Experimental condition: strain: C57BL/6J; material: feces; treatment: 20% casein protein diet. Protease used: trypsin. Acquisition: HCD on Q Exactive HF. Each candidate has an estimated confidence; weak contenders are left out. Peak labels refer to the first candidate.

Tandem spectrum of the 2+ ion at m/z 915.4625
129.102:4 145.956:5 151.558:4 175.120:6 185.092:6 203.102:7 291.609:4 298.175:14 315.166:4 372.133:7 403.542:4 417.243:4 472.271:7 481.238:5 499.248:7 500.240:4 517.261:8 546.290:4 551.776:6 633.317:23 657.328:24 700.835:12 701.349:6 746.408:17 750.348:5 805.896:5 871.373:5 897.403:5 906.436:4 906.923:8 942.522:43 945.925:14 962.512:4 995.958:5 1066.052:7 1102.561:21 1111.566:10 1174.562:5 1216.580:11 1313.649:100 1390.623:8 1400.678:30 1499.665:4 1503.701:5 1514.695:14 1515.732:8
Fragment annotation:
m/z 175.120: y1 +R
m/z 417.243: y3 +LE
m/z 546.290: y4 +E
m/z 633.317: y5 +S
m/z 746.408: y6 +L
m/z 942.522: y8 +PV
m/z 1102.561: y9 +C[Carbamidomethyl]
m/z 551.776: y9 2+
m/z 1216.580: y10 +N
m/z 1313.649: y11 +P
m/z 657.328: y11 2+
m/z 1400.678: y12 +S
m/z 700.835: y12 2+
m/z 203.102: b2 +TT
m/z 517.261: b5 +LNS
m/z 805.896: y14-NH3 2+
m/z 185.092: b2-H2O
m/z 298.175: b3-H2O
m/z 499.248: b5-H2O
m/z 500.240: b5-NH3
m/z 871.373: b8-NH3
m/z 906.436: parent-H2O 2+
m/z 315.166: internal-LNS
m/z 372.133: internal-PNC[Carbamidomethyl]
Rank 1: TTLNSPNC[Carbamidomethyl]PVLSELER (confidence 90%)
PTMs: carbamidomethylation on C8 | Chemical formula: C76H128N22O28S | Explained intensity: 73% | Bonds covered: 11 of 15 | From protein: Sucrase-isomaltase, intestinal (Mgam, A0A571BF69) | Position in protein: 58-73 | Order not fixed by the main ion series: L3-N4, P9-V10, L14-E15